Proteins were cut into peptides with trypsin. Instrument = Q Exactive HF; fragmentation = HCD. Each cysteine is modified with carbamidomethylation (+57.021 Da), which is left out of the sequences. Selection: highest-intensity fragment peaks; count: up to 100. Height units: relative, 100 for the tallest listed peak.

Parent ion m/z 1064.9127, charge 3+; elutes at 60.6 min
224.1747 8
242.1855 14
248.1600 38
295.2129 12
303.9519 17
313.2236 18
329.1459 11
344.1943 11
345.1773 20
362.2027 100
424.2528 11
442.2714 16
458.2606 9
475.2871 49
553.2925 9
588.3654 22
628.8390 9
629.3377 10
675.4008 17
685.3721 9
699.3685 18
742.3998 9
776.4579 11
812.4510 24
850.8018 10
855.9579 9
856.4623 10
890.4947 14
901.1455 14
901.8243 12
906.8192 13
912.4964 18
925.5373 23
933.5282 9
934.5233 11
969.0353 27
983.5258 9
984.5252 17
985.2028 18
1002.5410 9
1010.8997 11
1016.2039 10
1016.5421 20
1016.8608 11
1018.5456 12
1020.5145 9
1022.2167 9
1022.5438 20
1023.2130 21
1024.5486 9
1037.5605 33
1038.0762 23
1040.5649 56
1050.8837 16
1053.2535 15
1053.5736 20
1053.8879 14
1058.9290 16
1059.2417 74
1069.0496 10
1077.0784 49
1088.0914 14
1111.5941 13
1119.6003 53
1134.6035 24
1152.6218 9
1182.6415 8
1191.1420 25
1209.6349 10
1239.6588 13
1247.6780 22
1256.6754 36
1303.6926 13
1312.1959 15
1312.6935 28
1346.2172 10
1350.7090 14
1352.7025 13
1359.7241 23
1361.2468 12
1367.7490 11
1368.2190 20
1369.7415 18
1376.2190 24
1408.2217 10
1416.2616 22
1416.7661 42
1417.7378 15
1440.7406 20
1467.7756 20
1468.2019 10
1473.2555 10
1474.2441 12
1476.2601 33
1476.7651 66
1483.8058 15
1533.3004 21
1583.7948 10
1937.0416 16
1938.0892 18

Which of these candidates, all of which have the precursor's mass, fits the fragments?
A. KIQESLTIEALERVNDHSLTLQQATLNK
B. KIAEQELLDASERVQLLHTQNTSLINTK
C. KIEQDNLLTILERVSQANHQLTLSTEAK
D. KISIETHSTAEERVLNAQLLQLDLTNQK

KIAEQELLDASERVQLLHTQNTSLINTK, labeled B. b and y ion matches: 7 for A, 39 for B, 4 for C and 3 for D.

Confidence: 99%
Fragment ions: b2-H2O at 224.1747; b2 at 242.1855; y2 at 248.1600; b3-H2O at 295.2129; b3 at 313.2236; AEQ internal at 329.1459; y3-H2O at 344.1943; y3-NH3 at 345.1773; y3 at 362.2027; b4-H2O at 424.2528; b4 at 442.2714; y4-NH3 at 458.2606; y4 at 475.2871; b5-NH3 at 553.2925; y5 at 588.3654; y11(2+) at 628.8390; y11(2+) iso1 at 629.3377; y6 at 675.4008; y12(2+) at 685.3721; b6 at 699.3685; b13(2+) at 742.3998; y7 at 776.4579; b7 at 812.4510; b15(2+) at 855.9579; b15(2+) iso1 at 856.4623; y8 at 890.4947; b16(2+) at 912.4964; b8 at 925.5373; y16(2+) at 933.5282; b17(2+) at 969.0353; y9 at 1018.5456; y27(3+) at 1022.2167; b9-H2O at 1022.5438; b18(2+) at 1037.5605; b9 at 1040.5649; p-H2O(3+) at 1058.9290; p-NH3(3+) at 1059.2417; y19(2+) at 1077.0784; b19(2+) at 1088.0914; b10 at 1111.5941; y10 at 1119.6003; y20(2+) at 1134.6035; y21-NH3(2+) at 1182.6415; y21(2+) at 1191.1420; y22(2+) at 1247.6780; y11 at 1256.6754; y23-NH3(2+) at 1303.6926; y23(2+) at 1312.1959; y23(2+) iso1 at 1312.6935; b24-H2O(2+) at 1350.7090; y12-NH3 at 1352.7025; b24(2+) at 1359.7241; y24-NH3(2+) at 1367.7490; y12 at 1369.7415; y24(2+) at 1376.2190; b25(2+) at 1416.2616; b25(2+) iso1 at 1416.7661; y25(2+) at 1440.7406; y26-NH3(2+) at 1467.7756; y26(2+) at 1476.2601; y26(2+) iso1 at 1476.7651; b17 at 1937.0416